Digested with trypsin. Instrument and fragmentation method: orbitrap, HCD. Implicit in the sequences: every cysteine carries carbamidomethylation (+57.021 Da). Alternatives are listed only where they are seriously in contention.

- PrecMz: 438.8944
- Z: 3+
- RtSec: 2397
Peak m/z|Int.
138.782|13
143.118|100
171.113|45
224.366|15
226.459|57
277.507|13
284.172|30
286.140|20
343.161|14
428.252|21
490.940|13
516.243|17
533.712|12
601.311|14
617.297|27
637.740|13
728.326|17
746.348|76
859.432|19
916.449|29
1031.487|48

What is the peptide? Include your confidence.
IGLDGIEDAFHK
Assignment confidence: firm, 99%

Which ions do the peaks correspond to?
143.118 a2, 171.113 b2, 284.172 y2, 286.140 internal GLD, 343.161 internal GLDG, 516.243 y9^2+, 617.297 y5, 746.348 y6, 859.432 y7, 916.449 y8

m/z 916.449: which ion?
The peak at m/z 916.449 belongs to y8, i.e. the last 8 residues (GIEDAFHK), charge 1+.

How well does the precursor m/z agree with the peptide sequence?
The computed m/z is 438.8945; the error is therefore -0.1 ppm.

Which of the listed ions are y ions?
y2, y5, y6, y7, y8 and y9.